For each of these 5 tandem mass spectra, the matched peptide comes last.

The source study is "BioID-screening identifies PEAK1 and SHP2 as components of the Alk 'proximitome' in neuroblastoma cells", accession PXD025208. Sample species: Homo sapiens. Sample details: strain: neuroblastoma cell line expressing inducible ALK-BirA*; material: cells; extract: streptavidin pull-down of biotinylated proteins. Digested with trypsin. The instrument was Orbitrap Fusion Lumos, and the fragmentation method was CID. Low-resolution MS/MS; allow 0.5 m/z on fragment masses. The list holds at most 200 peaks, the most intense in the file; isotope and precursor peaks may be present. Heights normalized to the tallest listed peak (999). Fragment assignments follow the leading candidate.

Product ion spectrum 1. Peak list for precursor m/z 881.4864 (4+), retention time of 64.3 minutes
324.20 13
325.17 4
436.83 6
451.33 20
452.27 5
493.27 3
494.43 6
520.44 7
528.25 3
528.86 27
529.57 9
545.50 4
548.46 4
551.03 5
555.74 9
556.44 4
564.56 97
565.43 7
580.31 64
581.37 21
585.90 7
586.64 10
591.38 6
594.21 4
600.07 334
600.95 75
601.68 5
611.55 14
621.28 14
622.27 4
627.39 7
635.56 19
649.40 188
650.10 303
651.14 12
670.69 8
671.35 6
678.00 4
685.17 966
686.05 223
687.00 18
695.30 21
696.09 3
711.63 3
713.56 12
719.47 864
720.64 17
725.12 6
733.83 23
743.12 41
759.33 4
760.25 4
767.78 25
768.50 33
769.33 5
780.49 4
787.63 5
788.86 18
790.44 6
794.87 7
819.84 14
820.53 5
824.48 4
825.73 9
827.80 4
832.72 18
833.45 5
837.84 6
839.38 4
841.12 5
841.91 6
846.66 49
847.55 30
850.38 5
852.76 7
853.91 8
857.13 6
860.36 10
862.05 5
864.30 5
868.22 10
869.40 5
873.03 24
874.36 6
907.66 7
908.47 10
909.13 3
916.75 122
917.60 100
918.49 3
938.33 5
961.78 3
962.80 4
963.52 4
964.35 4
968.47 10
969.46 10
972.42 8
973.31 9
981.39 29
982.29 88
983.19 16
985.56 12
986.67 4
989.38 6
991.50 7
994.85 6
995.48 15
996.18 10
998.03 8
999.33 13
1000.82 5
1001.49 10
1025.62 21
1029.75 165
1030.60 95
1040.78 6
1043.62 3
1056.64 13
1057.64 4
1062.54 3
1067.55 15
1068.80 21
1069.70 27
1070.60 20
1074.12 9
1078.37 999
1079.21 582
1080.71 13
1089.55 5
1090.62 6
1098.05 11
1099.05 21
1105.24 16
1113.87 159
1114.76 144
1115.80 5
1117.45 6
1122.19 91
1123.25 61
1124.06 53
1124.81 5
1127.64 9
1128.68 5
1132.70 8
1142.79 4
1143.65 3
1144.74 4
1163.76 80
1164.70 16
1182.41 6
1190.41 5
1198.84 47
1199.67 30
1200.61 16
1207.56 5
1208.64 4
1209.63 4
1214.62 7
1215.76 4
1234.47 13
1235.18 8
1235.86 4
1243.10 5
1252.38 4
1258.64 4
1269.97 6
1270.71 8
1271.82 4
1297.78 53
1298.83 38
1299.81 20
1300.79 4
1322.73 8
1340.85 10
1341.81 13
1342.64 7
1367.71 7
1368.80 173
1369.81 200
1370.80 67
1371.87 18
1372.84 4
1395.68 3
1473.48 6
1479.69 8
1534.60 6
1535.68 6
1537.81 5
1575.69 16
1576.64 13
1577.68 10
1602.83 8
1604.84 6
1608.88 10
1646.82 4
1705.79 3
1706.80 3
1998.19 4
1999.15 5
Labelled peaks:
| m/z | ion |
|---|---|
| 1078.37 | y16^2 |
| 685.17 | b12^2 |
| 719.47 | y9^2 or y16^3 |
| 600.07 | b10^2 |
| 649.40 | b11^2 |
| 1368.80 | b12 |
| 1029.75 | y15^2 |
| 1113.87 | y17^2 |
| 916.75 | y13^2 |
| 564.56 | b9^2 |
| 982.29 | b26^3 |
| 580.31 | y2 |
| 1297.78 | b11 |
| 1298.83 | b11 M+1 |
| 981.39 | y14^2 |
| 528.86 | b8^2 |
| 767.78 | y10^2 |
| 733.83 | b13^2 |
| 695.30 | y3 |
| 581.37 | y2 M+1 |
Top hit: [+304.2071]-VRPGSALAAAVAPPEPAEPVRDVSWDEK[+304.2071]
P(correct): 99%
Calculated mass: 3521.9128 Da | Precursor error: +1.1 ppm | Bond coverage: 11 of 27

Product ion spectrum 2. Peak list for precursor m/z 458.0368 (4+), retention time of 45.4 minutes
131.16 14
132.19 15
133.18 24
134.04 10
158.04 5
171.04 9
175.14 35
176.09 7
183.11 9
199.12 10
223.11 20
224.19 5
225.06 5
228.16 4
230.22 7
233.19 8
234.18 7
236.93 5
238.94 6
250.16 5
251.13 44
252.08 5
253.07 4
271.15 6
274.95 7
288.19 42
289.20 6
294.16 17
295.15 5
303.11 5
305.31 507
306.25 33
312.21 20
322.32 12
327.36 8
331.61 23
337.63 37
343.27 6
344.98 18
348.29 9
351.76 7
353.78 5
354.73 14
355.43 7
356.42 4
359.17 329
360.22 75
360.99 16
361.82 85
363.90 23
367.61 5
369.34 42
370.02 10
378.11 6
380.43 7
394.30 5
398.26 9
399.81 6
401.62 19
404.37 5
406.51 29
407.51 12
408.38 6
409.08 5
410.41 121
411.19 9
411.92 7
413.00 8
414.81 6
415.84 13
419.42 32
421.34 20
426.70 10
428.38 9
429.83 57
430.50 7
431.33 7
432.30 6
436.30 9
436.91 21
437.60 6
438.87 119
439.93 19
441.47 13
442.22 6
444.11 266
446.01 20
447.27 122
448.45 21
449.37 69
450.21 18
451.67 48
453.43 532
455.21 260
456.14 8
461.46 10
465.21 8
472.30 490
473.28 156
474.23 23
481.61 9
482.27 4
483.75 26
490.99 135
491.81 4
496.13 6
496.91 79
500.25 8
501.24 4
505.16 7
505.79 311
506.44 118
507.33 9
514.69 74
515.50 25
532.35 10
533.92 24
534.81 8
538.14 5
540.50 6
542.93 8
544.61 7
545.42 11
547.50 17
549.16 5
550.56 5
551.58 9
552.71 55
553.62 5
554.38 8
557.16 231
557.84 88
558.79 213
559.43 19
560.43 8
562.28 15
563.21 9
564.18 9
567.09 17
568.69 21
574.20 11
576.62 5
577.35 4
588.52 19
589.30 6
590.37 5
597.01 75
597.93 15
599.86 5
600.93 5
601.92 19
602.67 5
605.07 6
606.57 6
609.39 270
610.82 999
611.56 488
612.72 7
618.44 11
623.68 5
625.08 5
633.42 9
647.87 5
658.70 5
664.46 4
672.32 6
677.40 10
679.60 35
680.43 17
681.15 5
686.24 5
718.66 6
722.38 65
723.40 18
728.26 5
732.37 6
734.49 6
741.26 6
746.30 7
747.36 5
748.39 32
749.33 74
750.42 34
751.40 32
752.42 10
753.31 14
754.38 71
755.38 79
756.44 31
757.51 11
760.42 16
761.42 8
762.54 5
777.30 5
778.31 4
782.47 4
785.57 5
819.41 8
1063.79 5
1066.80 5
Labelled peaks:
| m/z | ion |
|---|---|
| 610.82 | b6^2 |
| 305.31 | y5^2 |
| 472.30 | y4 |
| 359.17 | y3 |
| 505.79 | b4^2 |
| 609.39 | y5 |
| 455.21 | b3^2 or y4-NH3 |
| 473.28 | y4 M+1 |
| 490.99 | b8^3 |
| 410.41 | y7^2 |
| 361.82 | y6^2 |
| 360.22 | y3 M+1 |
| 722.38 | y6 |
| 288.19 | y2 |
| 369.34 | b1^2 |
| 679.60 | b7^2 |
| 175.14 | y1 |
| 723.40 | y6 M+1 |
Top hit: [+304.2071]-K[+304.2071]GDTPLHIAIR
P(correct): 99%
Calculated mass: 1828.1180 Da | Precursor error: +0.1 ppm | Bond coverage: 8 of 10

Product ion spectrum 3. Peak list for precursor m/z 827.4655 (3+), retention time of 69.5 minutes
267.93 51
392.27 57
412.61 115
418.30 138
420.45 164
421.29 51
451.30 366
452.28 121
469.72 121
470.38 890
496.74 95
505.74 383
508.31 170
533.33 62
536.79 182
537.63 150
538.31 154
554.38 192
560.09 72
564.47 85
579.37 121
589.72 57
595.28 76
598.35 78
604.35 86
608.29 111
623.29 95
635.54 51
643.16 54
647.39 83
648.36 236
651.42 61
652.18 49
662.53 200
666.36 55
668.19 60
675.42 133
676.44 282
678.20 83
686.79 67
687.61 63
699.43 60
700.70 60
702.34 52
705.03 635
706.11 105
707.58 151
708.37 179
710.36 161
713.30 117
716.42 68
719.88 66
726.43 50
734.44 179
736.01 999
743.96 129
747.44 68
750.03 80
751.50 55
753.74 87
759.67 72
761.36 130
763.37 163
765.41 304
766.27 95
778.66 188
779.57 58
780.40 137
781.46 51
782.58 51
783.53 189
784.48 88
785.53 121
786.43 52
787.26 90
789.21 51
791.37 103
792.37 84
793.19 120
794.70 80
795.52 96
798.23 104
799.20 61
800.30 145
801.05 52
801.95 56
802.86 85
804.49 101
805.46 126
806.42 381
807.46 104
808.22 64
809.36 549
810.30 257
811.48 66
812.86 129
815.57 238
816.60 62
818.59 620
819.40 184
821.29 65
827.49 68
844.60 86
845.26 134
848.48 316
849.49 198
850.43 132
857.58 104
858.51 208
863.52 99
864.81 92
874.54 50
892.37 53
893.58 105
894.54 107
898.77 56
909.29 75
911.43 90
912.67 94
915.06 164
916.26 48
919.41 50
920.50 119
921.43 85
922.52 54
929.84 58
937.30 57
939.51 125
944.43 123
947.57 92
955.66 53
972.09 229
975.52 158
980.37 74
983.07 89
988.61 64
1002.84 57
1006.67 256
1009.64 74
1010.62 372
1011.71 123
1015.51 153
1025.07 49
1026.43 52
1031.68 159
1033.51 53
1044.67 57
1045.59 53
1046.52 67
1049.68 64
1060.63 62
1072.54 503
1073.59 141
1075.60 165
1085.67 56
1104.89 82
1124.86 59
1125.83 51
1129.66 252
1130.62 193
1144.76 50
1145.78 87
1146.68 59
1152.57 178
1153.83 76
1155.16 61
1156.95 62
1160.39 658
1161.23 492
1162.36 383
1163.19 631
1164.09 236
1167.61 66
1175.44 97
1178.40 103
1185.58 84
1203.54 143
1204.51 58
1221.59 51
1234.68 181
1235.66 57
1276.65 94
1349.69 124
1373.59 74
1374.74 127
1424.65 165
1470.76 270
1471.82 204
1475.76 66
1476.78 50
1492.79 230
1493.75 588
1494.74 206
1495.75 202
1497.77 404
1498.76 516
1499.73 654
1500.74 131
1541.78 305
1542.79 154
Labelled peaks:
| m/z | ion |
|---|---|
| 736.01 | y14^2 |
| 470.38 | b3^2 |
| 705.03 | b8^2 |
| 1072.54 | y10 |
| 505.74 | b4^2 |
| 1010.62 | b4 |
| 1541.78 | y15 |
| 765.41 | y7 |
| 676.44 | b7^2 |
| 1470.76 | y14 |
| 1129.66 | y11 |
| 858.51 | b11^2 |
| 1471.82 | y14 M+1 |
| 1130.62 | y11 M+1 |
| 554.38 | b5^2 |
| 536.79 | y10^2 |
| 975.52 | y9 |
| 1542.79 | y15 M+1 |
| 1073.59 | y10 M+1 |
| 939.51 | b3 |
| 1011.71 | b4 M+1 |
| 766.27 | y7 M+1 |
| 1276.65 | y12 |
| 1153.83 | b17^2 |
| 392.27 | b1 |
| 801.95 | b10^2 |
Top hit: [+304.2071]-SK[+304.2071]DAPPFGPPIPSGTTFR
P(correct): 90%
Calculated mass: 2479.3720 Da | Precursor error: +1.1 ppm | Bond coverage: 11 of 17

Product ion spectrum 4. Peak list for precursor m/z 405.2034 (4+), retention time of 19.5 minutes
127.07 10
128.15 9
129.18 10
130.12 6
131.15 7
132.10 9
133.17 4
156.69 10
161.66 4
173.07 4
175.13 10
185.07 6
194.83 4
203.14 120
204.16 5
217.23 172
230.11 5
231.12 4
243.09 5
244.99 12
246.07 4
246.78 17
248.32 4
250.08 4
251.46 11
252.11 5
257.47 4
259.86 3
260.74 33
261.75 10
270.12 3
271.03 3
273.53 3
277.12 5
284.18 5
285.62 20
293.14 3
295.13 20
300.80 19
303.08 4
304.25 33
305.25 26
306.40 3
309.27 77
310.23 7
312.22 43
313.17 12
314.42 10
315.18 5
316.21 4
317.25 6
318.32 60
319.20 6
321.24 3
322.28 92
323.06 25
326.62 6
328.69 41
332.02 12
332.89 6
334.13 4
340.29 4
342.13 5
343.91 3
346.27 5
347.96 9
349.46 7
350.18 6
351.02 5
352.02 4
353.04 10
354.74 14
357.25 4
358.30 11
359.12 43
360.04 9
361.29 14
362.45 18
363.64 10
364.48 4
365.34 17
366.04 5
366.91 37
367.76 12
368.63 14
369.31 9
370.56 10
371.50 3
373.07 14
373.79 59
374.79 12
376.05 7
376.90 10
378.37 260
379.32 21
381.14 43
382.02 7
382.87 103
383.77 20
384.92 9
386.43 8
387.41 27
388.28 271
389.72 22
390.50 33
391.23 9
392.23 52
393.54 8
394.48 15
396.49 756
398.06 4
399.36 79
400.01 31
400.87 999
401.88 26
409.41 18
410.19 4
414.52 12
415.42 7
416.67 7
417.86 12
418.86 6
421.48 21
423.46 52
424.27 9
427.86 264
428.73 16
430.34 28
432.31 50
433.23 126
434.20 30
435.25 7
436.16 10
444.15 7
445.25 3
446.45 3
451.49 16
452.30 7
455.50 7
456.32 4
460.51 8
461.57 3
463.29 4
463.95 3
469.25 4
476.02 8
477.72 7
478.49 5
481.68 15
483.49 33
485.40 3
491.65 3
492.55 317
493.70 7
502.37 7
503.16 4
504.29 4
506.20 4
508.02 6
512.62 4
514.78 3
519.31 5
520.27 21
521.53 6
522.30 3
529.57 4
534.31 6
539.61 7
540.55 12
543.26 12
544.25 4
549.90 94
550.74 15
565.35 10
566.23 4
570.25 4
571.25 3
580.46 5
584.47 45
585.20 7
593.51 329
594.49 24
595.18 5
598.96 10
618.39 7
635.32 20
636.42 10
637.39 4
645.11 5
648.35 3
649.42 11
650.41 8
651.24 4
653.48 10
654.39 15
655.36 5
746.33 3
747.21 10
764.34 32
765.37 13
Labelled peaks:
| m/z | ion |
|---|---|
| 400.87 | precursor-H2O^4 |
| 593.51 | y10^2 |
| 492.55 | y8^2 |
| 427.86 | y7^2 |
| 378.37 | y6^2 |
| 217.23 | b1^2 |
| 433.23 | b1 |
| 382.87 | b4^2 |
| 549.90 | y9^2 |
| 432.31 | b5^2 |
| 312.22 | y2 |
| 764.34 | b4 |
| 434.20 | b1 M+1 |
| 520.27 | b2 |
| 295.13 | y2-NH3 |
| 765.37 | b4 M+1 |
Top hit: [+304.2071]-QSDEVGDRDHR
P(correct): 98%
Calculated mass: 1616.7828 Da | Precursor error: +1.1 ppm | Bond coverage: 6 of 10

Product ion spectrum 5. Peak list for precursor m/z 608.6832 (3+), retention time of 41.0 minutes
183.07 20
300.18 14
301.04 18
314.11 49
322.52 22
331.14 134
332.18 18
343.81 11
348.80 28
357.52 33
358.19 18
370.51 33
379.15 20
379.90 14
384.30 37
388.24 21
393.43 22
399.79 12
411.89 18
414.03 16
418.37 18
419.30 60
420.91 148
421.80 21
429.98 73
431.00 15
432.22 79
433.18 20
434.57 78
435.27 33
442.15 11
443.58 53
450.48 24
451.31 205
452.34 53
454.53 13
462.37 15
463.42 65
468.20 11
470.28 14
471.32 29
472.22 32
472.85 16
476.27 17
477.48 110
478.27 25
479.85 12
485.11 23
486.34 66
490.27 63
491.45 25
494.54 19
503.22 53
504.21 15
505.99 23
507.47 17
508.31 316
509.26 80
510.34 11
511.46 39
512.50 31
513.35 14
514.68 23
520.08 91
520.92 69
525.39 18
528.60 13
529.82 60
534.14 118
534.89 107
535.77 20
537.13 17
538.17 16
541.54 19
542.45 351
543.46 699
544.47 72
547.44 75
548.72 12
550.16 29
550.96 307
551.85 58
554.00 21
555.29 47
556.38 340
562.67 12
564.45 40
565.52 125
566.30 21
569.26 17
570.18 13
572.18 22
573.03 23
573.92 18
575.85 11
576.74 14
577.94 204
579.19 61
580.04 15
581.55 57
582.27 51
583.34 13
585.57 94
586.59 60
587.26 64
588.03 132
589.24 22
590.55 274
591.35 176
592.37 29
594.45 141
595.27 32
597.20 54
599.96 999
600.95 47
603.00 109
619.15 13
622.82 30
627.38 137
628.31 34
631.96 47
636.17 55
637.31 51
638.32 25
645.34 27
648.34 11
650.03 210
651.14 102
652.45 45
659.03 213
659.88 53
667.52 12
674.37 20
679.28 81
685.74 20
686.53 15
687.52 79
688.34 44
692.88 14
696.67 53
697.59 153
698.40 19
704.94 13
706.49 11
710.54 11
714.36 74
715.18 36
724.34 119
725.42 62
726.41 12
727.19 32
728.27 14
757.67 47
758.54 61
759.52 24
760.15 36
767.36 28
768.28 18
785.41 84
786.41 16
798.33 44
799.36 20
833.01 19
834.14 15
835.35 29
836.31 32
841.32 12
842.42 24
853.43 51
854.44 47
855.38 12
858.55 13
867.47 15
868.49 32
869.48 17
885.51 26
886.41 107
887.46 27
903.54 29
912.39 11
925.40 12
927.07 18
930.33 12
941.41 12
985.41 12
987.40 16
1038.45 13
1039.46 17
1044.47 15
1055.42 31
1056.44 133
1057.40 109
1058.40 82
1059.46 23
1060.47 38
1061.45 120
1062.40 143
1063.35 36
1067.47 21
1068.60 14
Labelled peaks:
| m/z | ion |
|---|---|
| 543.46 | b2 |
| 508.31 | y2 |
| 550.96 | b7^2 |
| 659.03 | b9^2 |
| 650.03 | b9-H2O^2 |
| 451.31 | y1 |
| 420.91 | b5-H2O^2 |
| 594.45 | b8^2 |
| 724.34 | y4 |
| 534.14 | y7^2 |
| 477.48 | b6-H2O^2 |
| 603.00 | precursor-H2O^3 |
| 585.57 | b8-H2O^2 |
| 509.26 | y2 M+1 |
| 544.47 | b2 M+1 |
| 725.42 | y4 M+1 |
| 452.34 | y1 M+1 |
| 853.43 | y5 |
Top hit: [+304.2071]-THTITIESEGK[+304.2071]
P(correct): 99%
Calculated mass: 1823.0286 Da | Precursor error: -0.4 ppm | Bond coverage: 7 of 10